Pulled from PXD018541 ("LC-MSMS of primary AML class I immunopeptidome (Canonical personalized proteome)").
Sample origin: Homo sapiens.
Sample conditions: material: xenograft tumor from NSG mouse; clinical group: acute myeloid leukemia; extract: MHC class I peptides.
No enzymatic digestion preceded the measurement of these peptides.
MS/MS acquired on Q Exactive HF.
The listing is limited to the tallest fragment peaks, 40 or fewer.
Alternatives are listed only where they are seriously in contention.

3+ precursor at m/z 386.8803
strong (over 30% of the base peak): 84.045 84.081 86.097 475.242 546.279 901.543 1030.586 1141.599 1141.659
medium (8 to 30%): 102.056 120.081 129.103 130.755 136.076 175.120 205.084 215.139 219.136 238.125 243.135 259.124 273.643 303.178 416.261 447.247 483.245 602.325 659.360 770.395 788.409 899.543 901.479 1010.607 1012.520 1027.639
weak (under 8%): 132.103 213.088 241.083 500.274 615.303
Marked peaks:
475.242	y3
238.125	y3²⁺
546.279	y4
273.643	y4²⁺
659.360	y5
788.409	y6
500.274	b4
770.395	y6-H2O
1012.520	y8-H2O
483.245	b4-NH3
84.045	immonium E-H2O
84.081	immonium K-NH3
86.097	immonium L/I
102.056	immonium E
136.076	immonium Y
Match: KELELAHRY, 0.99
Modified residues: none
Calculated monoisotopic mass: 1157.6193 Da
Share of listed intensity explained: 43%
Bonds covered: 4 of 8
Protein match: RNA polymerase-associated protein CTR9 homolog (CTR9, Q6PD62)
Position in protein: 784-792
Observed mass: 1157.619 Da